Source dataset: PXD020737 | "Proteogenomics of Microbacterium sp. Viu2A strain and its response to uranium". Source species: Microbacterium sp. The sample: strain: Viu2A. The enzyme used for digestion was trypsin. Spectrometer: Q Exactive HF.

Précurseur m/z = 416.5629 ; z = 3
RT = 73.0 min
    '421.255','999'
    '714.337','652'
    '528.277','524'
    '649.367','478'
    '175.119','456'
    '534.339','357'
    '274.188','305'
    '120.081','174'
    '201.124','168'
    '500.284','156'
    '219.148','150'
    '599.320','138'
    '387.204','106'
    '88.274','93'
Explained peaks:
175.119 y1 +R
274.188 y2 +V
421.255 y3 +F
534.339 y4 +I
649.367 y5 +D
528.277 b4
599.320 b5 +A
714.337 b6 +D
387.204 a3
500.284 a4
120.081 imm(F)
Best candidate: REELADIFVR
Match probability: 99%
Not ruled out: none
Modified residues: none | Elemental formula: C55H90N16O17 | Calculated mass: 1246.6670 Da | Mass error: -0.1 ppm | Intensity explained: 91% | Cleavages seen: 6 of 9 | Neutral mass: 1246.667 Da